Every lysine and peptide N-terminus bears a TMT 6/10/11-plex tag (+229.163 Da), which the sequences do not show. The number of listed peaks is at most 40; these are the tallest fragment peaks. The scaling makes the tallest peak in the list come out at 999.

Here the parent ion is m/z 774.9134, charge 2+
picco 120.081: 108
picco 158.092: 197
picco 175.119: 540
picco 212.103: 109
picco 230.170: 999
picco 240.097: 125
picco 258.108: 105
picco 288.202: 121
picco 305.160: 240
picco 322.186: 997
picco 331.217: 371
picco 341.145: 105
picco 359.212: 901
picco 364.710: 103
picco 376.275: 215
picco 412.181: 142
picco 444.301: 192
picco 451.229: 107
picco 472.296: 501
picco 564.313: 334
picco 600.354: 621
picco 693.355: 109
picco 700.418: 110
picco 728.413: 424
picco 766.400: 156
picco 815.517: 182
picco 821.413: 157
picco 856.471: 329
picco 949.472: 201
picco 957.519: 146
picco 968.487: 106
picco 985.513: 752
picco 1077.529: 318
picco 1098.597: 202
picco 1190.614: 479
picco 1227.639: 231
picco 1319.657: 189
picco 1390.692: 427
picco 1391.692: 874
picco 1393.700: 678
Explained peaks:
230.170 tag ion
322.186 y2
359.212 b1
985.513 b6
600.354 b3
175.119 y1
472.296 b2
1190.614 y9
728.413 b4
331.217 a1
564.313 y4
856.471 b5
1077.529 y8
305.160 y2-17
1227.639 b8
1098.597 b7
949.472 y7
158.092 y1-17
444.301 a2
821.413 y6
766.400 precursor-17^2
957.519 a6
240.097 int(QE-18)
700.418 a4
693.355 y5
120.081 imm(F)
451.229 y3
968.487 b6-17
258.108 int(QE)
Sequences that fit:
  EIQQQEIEFR: secure, 99%
Explained intensity: 76%
Cleavages seen: 9 of 9
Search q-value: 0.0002
Source protein: Protein FAM50 homolog (CG12259, Q9VAY7)
Residues: 22-31
Protein's organism: Drosophila melanogaster
Measured neutral mass: 1547.812 Da

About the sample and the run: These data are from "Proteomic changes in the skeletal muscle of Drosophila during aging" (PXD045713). Sample species: Drosophila melanogaster. Sample conditions: run type: fraction series; strain: w1118; material: thorax (skeletal muscle), male; mixed conditions: age 1 week and 8 weeks; fraction: 1. enzyme=trypsin. MS/MS on Orbitrap Fusion, fragmentation by HCD.